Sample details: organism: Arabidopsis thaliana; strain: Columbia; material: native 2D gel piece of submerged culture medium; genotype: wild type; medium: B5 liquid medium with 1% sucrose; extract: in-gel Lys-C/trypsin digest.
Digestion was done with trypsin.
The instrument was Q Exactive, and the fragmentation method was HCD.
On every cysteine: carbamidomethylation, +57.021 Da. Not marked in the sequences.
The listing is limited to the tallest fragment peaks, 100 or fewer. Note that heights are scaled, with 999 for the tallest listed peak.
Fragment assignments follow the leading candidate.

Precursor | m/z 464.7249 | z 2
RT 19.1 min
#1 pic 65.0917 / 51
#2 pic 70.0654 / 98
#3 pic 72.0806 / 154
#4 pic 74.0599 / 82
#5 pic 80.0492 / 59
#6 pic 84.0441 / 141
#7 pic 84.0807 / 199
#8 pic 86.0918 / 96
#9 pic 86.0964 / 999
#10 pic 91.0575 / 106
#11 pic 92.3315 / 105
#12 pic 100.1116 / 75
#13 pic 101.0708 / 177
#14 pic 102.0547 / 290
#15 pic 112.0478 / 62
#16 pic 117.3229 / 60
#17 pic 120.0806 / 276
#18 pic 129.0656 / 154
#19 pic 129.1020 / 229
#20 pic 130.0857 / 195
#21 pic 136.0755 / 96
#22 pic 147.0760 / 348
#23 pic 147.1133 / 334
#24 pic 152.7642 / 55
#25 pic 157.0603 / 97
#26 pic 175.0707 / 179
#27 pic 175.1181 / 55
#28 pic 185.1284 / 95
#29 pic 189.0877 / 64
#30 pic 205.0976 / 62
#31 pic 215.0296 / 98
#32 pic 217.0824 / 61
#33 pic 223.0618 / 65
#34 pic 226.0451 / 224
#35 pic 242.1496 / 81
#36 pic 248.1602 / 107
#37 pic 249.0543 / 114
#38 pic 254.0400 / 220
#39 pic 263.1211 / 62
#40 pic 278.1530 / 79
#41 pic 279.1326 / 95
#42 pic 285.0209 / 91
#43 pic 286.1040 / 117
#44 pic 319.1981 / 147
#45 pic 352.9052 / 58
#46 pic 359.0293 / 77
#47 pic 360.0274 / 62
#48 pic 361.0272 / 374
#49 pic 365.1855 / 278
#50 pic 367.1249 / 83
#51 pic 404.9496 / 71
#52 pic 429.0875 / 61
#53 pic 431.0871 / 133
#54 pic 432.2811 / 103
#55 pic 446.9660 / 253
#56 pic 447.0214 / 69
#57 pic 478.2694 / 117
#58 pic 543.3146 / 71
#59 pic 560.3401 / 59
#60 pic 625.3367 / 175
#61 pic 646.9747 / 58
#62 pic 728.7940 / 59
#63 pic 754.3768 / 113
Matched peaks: {"147.1133": "y1 +K", "278.1530": "y2 +M", "365.1855": "y3 +S", "478.2694": "y4 +L", "625.3367": "y5 +F", "754.3768": "y6 +E", "175.0707": "b2 +SS", "129.1020": "y1-18", "130.0857": "y1-17", "157.0603": "b2-18", "286.1040": "b3-18", "147.0760": "a2", "84.0441": "immonium E-18", "84.0807": "immonium K-17", "86.0964": "immonium L/I", "102.0547": "immonium E", "120.0806": "immonium F"}
Candidate: SSEFLSMK
Conf.: firm
Competing matches: none
PTMs: none | Elemental formula: C40H65N9O14S | Theoretical neutral mass: 927.4372 Da | Mass error: -2.1 ppm | Bond coverage: 6 of 7 | Neutral mass: 927.435 Da | Order not fixed by the main ion series: none